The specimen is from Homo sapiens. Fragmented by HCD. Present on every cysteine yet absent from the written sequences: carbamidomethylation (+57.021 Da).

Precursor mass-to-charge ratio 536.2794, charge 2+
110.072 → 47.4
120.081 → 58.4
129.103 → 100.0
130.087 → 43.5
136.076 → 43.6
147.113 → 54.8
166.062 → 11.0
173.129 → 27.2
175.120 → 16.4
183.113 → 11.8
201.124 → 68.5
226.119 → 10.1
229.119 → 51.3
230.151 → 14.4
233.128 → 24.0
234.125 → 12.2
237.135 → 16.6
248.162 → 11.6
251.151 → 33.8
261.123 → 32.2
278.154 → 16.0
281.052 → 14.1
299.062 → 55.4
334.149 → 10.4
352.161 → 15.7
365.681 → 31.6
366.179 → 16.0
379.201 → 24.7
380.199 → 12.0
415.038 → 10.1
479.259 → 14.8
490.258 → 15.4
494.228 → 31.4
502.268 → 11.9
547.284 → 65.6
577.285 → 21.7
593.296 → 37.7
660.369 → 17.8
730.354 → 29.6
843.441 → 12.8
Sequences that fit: {"VQ[Deamidated]IHVDTMK": "99%"}
Cleavages seen: 7 of 8
Order not shown by the fragments: V1-Q2
Fragment matches:
110.072 → 47.4 "H immonium"
120.081 → 58.4 "?"
129.103 → 100.0 "y1-H2O"
130.087 → 43.5 "y1-NH3"
136.076 → 43.6 "?"
147.113 → 54.8 "y1"
166.062 → 11.0 "?"
173.129 → 27.2 "?"
175.120 → 16.4 "?"
183.113 → 11.8 "?"
201.124 → 68.5 "a2"
226.119 → 10.1 "?"
229.119 → 51.3 "b2"
230.151 → 14.4 "?"
233.128 → 24.0 "?"
234.125 → 12.2 "?"
237.135 → 16.6 "internal HV"
248.162 → 11.6 "?"
251.151 → 33.8 "internal IH"
261.123 → 32.2 "?"
278.154 → 16.0 "y2"
281.052 → 14.1 "?"
299.062 → 55.4 "?"
334.149 → 10.4 "?"
352.161 → 15.7 "internal HVD"
365.681 → 31.6 "y6 2+"
366.179 → 16.0 "?"
379.201 → 24.7 "y3"
380.199 → 12.0 "?"
415.038 → 10.1 "?"
479.259 → 14.8 "b4"
490.258 → 15.4 "?"
494.228 → 31.4 "y4"
502.268 → 11.9 "?"
547.284 → 65.6 "?"
577.285 → 21.7 "?"
593.296 → 37.7 "y5"
660.369 → 17.8 "?"
730.354 → 29.6 "y6"
843.441 → 12.8 "y7"